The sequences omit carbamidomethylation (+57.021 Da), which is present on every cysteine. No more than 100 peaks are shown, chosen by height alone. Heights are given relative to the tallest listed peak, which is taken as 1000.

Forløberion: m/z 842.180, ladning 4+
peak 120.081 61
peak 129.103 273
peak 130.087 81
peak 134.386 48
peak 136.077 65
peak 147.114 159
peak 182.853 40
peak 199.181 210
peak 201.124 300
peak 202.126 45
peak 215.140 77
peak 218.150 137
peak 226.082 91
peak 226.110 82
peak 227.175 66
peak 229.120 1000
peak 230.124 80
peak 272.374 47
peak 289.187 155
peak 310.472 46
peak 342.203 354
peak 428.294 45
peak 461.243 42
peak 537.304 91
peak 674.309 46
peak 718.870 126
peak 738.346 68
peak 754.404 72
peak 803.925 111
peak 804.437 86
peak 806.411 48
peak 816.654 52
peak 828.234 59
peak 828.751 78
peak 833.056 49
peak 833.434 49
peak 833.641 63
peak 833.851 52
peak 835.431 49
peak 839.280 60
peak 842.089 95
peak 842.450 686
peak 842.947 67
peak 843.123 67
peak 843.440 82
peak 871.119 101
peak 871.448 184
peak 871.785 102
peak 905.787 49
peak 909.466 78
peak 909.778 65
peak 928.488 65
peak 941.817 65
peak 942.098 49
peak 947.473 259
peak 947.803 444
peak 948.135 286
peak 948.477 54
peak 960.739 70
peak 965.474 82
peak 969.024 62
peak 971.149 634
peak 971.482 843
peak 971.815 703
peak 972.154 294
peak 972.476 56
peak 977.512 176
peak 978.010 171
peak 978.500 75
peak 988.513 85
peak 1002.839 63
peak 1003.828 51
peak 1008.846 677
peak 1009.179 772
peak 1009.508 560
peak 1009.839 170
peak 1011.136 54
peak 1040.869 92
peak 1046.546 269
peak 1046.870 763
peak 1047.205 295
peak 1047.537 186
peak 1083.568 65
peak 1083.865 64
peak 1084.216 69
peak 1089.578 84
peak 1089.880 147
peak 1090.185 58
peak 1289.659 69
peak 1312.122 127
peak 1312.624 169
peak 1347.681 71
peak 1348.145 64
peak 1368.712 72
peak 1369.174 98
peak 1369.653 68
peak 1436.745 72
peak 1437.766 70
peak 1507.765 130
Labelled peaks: 229.120 (b2), 971.482 (y27+++ M+1), 1009.179 (y28+++ M+1), 971.815 (y27+++ M+2), 1008.846 (y28+++), 971.149 (y27+++), 1009.508 (y28+++ M+2), 947.803 (y26+++ M+1), 342.203 (b3), 201.124 (a2), 972.154 (y27+++ M+3), 948.135 (y26+++ M+2), 129.103 (y1-H2O), 1046.546 (y29+++), 947.473 (y26+++), 199.181 (II-CO internal), 871.448 (b16-H2O++), 977.512 (y18++), 978.010 (y18++ M+1), 1009.839 (y28+++ M+3), 147.114 (y1), 289.187 (y3), 218.150 (y2), 1507.765 (y14), 718.870 (y13++), 803.925 (y15++), 871.119 (y24+++), 537.304 (y10++), 965.474 (b18++), 130.087 (y1-NH3), 230.124 (b2 M+1), 909.466 (y25+++), 754.404 (y14++), 1436.745 (y13), 1289.659 (y12), 227.175 (II internal), 136.077 (imm. Y), 120.081 (imm. F), 948.477 (y26+++ M+3), 202.126 (a2 M+1), 461.243 (y5)
Plausible peptides: {"VEIIANDQGNRTTPSYVAFTDTERLIGDAAK": "99%"}
Calculated monoisotopic mass: 3364.6899 Da; Explained intensity: 65%; Bonds covered: 16 of 30; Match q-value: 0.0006; Order taken from the database: V1-E2, Q8-T13, P14-Y16, T20-D21, T22-I26, G27-D28

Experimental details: The study's record names Anolis carolinensis and Pogona vitticeps. The sample: material: back skin. Peptides were produced with trypsin as the protease. Setup: Orbitrap Exploris 480, HCD.